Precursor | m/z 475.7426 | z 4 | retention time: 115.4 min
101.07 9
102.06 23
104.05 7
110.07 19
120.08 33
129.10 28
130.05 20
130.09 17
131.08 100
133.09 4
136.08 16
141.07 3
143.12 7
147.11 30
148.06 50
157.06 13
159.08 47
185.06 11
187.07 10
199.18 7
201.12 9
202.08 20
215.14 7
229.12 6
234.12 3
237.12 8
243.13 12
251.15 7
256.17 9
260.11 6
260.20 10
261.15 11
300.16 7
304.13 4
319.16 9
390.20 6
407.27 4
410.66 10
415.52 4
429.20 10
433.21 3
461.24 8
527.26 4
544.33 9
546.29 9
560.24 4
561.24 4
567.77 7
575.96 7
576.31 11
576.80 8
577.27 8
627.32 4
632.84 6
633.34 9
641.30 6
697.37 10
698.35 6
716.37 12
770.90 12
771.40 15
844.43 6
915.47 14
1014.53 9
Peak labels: a2 = 131.08; b2 = 159.08; immonium F = 120.08; y1 = 147.11; y1-H2O = 129.10; immonium E = 102.06; internal SN = 202.08; immonium H = 110.07; y1-NH3 = 130.09; y13(2+) M+1 = 771.40; y8 = 915.47; y13(2+) = 770.90; y6 = 716.37; internal EL = 243.13; y10(2+) = 576.31; y2 = 260.20; y12(2+) = 697.37; y11(2+) M+1 = 633.34; y4 = 544.33; y9 = 1014.53; immonium Q = 101.07; internal LH = 251.15; internal EL-CO = 215.14; y11(2+) = 632.84; y6-H2O = 698.35; y7 = 844.43; y3 = 407.27; internal FELH = 527.26; b2-H2O = 141.07
Interpretation: SASNFELHVAQGDHFIK [99%]
PTMs: none
Calculated monoisotopic mass: 1898.9275 Da
Source protein: Thioredoxin domain-containing protein 5 (TXNDC5, Q8NBS9)
Taxon: Homo sapiens
Observed mass: 1898.941 Da
Order not shown by the fragments: S1-A2, S3-N4, G12-D13

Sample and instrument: The sample derives from Homo sapiens. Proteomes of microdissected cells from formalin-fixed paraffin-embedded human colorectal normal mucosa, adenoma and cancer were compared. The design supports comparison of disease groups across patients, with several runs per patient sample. Conditions of this sample: material: colorectal tissue, microdissected cells (FFPE); clinical group: adenoma. Peptides were fragmented with HCD.